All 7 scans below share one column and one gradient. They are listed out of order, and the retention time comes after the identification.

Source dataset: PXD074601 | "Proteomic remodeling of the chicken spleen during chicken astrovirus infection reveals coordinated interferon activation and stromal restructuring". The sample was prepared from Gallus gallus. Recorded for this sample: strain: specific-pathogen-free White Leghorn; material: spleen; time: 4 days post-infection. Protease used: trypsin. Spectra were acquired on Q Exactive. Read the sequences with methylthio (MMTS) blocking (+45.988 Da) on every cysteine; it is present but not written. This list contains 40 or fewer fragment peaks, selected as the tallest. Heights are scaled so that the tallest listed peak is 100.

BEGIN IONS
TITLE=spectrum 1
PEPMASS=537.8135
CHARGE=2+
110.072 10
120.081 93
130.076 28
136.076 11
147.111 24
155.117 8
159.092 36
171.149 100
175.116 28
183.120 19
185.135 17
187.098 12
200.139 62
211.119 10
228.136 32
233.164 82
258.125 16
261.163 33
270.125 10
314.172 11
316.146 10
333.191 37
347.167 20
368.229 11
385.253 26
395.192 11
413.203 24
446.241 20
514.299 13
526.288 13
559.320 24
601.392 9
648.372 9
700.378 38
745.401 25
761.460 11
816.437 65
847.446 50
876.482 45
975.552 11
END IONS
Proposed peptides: {"VVDLTTLWK": "99%"}
Annotated peaks:
a2: 171.149
y7: 876.482
y2: 333.191
imm. W: 159.092
y1: 147.111
b3: 314.172
y6: 761.460
y8: 975.552
y5: 648.372
Elution time: 122.3 minutes

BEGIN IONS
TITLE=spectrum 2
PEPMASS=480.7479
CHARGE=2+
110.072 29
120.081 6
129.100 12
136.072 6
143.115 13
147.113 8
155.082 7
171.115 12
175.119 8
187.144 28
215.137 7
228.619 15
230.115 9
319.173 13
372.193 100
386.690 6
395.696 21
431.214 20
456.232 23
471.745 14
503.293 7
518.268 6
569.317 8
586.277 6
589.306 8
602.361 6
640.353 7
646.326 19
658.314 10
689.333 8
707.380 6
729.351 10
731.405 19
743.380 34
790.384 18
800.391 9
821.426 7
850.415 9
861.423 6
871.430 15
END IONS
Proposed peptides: {"VATGHGQYK": "98%"}
Annotated peaks:
imm. H: 110.072
y7^2: 395.696
y8^2: 431.214
y7: 790.384
precursor-H2O^2: 471.745
b2: 171.115
internal-ATG: 230.115
y1: 147.113
y6: 689.333
y8: 861.423
y7-H2O^2: 386.690
Elution time: 23.6 minutes

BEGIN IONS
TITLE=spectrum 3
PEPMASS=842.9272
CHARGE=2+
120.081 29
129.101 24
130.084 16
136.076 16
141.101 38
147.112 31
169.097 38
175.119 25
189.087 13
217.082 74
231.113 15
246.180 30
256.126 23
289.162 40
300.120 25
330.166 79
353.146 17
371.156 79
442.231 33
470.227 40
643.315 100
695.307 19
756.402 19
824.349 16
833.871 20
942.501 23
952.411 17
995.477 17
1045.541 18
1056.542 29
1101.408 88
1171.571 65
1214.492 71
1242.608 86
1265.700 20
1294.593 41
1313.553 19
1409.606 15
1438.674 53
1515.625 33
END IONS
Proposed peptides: {"SELIAN[+0.9840]NVSLPGGEQR": "98%"}
Annotated peaks:
y6: 643.315
y12: 1242.608
b3: 330.166
b2: 217.082
y11: 1171.571
y10: 1056.542
y1: 175.119
y9: 942.501
y7: 756.402
a2: 189.087
Elution time: 82.2 minutes

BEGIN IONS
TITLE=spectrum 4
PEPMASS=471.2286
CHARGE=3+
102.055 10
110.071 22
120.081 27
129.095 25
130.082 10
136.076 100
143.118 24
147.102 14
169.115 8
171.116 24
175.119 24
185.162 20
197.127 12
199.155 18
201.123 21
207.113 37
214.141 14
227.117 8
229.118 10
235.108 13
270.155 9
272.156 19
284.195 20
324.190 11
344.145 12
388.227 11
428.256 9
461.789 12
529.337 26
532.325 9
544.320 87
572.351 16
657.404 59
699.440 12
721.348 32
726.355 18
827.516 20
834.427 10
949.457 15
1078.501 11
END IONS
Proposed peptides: {"YAVEDICTAKPR": "99%"}
Annotated peaks:
imm. Y: 136.076
a2: 207.113
y6: 721.348
y1: 175.119
y5: 572.351
y8: 949.457
b2: 235.108
internal-VED: 344.145
y9: 1078.501
y7: 834.427
imm. E: 102.055
Elution time: 81.0 minutes

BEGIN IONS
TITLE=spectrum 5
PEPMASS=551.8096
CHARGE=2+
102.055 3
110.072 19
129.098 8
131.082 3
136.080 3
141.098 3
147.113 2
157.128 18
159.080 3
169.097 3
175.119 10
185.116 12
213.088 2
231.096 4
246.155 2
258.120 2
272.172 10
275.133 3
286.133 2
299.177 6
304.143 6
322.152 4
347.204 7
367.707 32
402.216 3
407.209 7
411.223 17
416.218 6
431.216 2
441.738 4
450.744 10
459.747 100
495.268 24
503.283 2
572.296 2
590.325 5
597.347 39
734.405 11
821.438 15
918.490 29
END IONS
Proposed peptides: {"LAPSHHLTAR": "99%"}
Annotated peaks:
y8^2: 459.747
y5: 597.347
y6^2: 367.707
y8: 918.490
y9^2: 495.268
imm. H: 110.072
y7^2: 411.223
y7: 821.438
y6: 734.405
y8-H2O^2: 450.744
y1: 175.119
y3: 347.204
y5^2: 299.177
internal-PSH-H2O: 304.143
internal-PSH: 322.152
y7-H2O^2: 402.216
internal-AP: 169.097
internal-PSHHL: 572.296
y2: 246.155
Elution time: 20.9 minutes

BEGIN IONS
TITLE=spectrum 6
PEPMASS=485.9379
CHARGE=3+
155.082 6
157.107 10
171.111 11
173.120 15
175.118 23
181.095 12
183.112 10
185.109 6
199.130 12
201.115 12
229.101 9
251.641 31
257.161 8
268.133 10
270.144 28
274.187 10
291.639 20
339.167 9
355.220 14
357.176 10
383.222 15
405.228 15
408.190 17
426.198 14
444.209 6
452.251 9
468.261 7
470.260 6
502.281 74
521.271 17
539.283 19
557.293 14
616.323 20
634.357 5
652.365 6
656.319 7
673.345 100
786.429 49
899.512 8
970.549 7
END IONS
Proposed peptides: {"LSSPTAILGNPMVR": "99%"}
Annotated peaks:
y6: 673.345
y4: 502.281
y7: 786.429
y4^2: 251.641
b3-H2O: 270.144
y1: 175.118
y5: 616.323
b6-H2O: 539.283
y3: 405.228
b6: 557.293
internal-LG: 171.111
y1-H2O: 157.107
y2: 274.187
b2-H2O: 183.112
internal-SPTA: 357.176
internal-PM: 229.101
y8: 899.512
y2-NH3: 257.161
y6-NH3: 656.319
y9: 970.549
b7-H2O: 652.365
Elution time: 105.9 minutes

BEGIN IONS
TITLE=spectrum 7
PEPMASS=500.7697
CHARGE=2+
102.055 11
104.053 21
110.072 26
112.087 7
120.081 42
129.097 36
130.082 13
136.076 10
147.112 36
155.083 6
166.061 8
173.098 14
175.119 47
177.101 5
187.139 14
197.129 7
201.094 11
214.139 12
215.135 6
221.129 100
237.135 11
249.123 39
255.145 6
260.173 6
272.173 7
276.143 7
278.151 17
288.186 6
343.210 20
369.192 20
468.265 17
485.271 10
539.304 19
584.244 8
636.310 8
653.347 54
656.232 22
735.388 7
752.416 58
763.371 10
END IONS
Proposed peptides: {"TFVNAVGHR": "99%"}
Annotated peaks:
a2: 221.129
y7: 752.416
y6: 653.347
y1: 175.119
imm. F: 120.081
b2: 249.123
imm. H: 110.072
y5: 539.304
y4: 468.265
y7-NH3: 735.388
imm. R-NH3: 112.087
Elution time: 33.8 minutes